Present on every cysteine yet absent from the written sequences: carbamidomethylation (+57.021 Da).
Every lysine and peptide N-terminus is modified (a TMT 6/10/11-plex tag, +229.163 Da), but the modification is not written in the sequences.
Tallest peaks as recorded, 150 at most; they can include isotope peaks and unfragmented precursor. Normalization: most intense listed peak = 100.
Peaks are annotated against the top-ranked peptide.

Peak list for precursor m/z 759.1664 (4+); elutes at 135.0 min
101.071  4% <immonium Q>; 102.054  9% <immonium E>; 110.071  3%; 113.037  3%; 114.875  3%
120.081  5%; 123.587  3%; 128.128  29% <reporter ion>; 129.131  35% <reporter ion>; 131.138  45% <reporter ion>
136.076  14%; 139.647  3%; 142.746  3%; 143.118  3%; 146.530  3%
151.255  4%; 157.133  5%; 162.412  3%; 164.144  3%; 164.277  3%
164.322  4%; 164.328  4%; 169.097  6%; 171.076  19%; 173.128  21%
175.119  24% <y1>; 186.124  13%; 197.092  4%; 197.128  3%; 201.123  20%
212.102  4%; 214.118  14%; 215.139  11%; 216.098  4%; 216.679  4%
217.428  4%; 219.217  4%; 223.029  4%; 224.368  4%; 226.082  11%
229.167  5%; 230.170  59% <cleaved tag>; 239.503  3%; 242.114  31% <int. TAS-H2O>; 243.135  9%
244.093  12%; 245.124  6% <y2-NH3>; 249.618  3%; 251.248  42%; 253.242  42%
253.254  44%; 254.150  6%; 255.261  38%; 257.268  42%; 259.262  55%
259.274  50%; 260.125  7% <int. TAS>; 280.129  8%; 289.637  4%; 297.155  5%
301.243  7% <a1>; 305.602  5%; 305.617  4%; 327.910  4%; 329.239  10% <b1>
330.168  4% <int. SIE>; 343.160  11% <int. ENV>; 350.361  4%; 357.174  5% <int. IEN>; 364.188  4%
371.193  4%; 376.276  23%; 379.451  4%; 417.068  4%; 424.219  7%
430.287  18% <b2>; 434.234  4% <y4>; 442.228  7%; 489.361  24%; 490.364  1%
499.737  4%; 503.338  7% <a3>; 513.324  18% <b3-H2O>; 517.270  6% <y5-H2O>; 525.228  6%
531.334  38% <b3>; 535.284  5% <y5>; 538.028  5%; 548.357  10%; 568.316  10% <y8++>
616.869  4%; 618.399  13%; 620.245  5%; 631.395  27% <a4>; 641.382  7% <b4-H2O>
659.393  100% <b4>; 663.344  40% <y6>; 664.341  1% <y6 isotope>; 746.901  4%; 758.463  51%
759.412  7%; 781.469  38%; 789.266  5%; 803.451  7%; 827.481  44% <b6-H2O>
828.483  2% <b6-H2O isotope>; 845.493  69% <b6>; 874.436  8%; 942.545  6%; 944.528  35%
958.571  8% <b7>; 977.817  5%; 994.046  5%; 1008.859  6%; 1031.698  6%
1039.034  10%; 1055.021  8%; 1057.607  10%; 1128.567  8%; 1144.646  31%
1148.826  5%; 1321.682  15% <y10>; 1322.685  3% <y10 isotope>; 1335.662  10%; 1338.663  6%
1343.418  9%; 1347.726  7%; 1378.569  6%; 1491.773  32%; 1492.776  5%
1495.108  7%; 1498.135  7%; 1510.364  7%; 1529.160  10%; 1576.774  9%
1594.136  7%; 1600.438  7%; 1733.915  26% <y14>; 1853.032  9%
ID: VTTQVSIENVEIGIADKDQTTASR, 99%
Chemical formula: C123[13C]8H223N33[15N]2O46
Mass error: -1.0 ppm
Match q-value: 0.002
Source protein: Dolichyl-diphosphooligosaccharide--protein glycosyltransferase subunit 2 (MGAL_10B046486, A0A8B6DX16)
Measured neutral mass: 3032.636 Da
Residues whose order the peaks leave open: V5-S6, E8-V10, E11-I14, A15-D16, K17-D18, T21-S23

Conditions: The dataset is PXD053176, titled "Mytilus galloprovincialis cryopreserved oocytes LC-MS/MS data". The sample analysed here came from Mytilus galloprovincialis. The sample: material: oocytes; multiplexed conditions: seawater control, DMSO 1.5 M, ethylene glycol 1.5 M, each cryoprotectant with flash freezing or monitored slow freezing; fraction: 4. Digestion: trypsin. Acquisition was done on LTQ Orbitrap Elite.